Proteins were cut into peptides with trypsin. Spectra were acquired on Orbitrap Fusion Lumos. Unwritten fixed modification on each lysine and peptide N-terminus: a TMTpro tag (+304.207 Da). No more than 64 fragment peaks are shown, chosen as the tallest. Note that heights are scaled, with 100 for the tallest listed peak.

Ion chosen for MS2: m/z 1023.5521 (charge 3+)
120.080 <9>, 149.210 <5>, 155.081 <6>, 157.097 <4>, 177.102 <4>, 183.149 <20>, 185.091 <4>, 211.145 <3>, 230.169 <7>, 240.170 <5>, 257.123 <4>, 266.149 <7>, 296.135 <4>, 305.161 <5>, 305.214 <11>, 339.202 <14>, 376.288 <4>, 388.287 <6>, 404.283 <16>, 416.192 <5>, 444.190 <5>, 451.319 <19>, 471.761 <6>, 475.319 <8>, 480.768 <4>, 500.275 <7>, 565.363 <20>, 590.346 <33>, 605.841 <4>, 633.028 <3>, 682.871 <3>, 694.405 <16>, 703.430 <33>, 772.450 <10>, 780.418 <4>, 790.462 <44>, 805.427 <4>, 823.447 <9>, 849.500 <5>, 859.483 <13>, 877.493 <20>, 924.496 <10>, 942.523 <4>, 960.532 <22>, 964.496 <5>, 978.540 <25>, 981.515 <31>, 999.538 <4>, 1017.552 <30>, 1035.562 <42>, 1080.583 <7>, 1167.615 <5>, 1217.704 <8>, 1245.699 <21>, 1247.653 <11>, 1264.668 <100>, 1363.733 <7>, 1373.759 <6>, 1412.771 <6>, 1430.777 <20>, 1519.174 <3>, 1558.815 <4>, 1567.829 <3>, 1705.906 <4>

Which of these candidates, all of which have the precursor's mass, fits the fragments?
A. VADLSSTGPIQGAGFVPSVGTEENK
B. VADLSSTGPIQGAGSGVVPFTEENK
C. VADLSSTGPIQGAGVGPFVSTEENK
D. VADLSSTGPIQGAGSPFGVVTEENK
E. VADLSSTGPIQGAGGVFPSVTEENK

A (VADLSSTGPIQGAGFVPSVGTEENK).

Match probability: 0.99
Identified fragments: 120.080 imm. F, 155.081 GP internal, 157.097 VG internal, 183.149 PI-CO internal, 185.091 PS internal, 211.145 PI internal, 257.123 QGA internal, 305.214 intact tag, 339.202 PIQ internal, 376.288 a1, 404.283 b1, 451.319 y1, 475.319 b2, 565.363 y2, 590.346 b3, 694.405 y3, 703.430 b4, 772.450 b5-H2O, 790.462 b5, 823.447 y4, 849.500 a6, 859.483 b6-H2O, 877.493 b6, 924.496 y5, 960.532 b7-H2O, 964.496 y6-NH3, 978.540 b7, 981.515 y6, 1017.552 y17^2, 1035.562 b8, 1080.583 y7, 1167.615 y8, 1217.704 a10, 1245.699 b10, 1247.653 y9-NH3, 1264.668 y9, 1363.733 y10, 1373.759 b11, 1412.771 b12-H2O, 1430.777 b12, 1567.829 y12, 1705.906 b15